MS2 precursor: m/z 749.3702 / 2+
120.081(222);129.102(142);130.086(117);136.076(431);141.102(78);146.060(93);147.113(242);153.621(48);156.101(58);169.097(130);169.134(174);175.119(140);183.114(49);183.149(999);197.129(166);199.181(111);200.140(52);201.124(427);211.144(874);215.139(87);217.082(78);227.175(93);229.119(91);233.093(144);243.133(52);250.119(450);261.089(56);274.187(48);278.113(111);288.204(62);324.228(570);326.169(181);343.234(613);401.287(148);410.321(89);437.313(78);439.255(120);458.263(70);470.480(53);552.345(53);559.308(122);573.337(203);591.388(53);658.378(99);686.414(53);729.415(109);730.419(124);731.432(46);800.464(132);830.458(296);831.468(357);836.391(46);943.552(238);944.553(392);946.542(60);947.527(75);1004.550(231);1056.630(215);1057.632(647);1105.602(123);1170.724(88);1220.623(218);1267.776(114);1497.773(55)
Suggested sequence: NYDTGFNLGDILR, probability 99%
Monoisotopic mass: 1496.7260 Da | Backbone bonds with an ion: 10 of 12 | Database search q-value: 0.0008 | Neutral mass: 1496.726 Da | Order not shown by the fragments: N1-Y2, G9-D10
Annotation: imm F 120.081 | imm Y 136.076 | y1 175.119 | a2 250.119 | b2-NH3 261.089 | b2 278.113 | y2 288.204 | y3 401.287 | y5 573.337 | y6 686.414 | y7 800.464 | y8 947.527 | y9 1004.550 | y10 1105.602 | y11 1220.623

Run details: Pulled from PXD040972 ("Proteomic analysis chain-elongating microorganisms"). The sample: organism: Clostridium kluyveri-dominated enrichment culture; material: cell pellet; medium: mineral medium. The proteins had been digested by trypsin. Tandem mass spectra were obtained on Q Exactive by means of HCD fragmentation.